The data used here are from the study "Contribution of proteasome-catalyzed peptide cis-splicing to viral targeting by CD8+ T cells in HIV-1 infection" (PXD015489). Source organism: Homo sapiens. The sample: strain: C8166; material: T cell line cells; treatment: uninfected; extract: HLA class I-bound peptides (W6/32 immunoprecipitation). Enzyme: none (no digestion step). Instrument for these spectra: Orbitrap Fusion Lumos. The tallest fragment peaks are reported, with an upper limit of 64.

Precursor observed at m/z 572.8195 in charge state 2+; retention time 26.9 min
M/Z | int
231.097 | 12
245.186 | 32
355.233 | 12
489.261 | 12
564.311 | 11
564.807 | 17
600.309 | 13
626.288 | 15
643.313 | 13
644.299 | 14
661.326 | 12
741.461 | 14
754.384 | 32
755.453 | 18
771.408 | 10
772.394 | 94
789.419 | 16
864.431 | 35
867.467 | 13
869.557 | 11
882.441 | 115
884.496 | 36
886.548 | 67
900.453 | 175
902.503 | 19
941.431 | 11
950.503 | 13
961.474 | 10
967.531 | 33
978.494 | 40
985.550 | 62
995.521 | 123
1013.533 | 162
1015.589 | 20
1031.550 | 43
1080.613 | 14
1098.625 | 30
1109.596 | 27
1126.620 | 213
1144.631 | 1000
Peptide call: EETRQKQLL 99%
Mods: none | Theoretical neutral mass: 1143.6248 Da | Precursor error: -0.3 ppm | Explained intensity: 72% | Bond coverage: 6 of 8 | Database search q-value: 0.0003 | Species: Homo sapiens
Assigned peaks: 1144.631: precursor, 900.453: b7, 1013.533: b8, 995.521: b8-H2O, 882.441: b7-H2O, 772.394: b6, 886.548: y7, 245.186: y2, 754.384: b6-H2O, 1015.589: y8, 626.288: b5-H2O, 644.299: b5, 355.233: y3-H2O, 231.097: a2, 564.311: precursor-NH3²⁺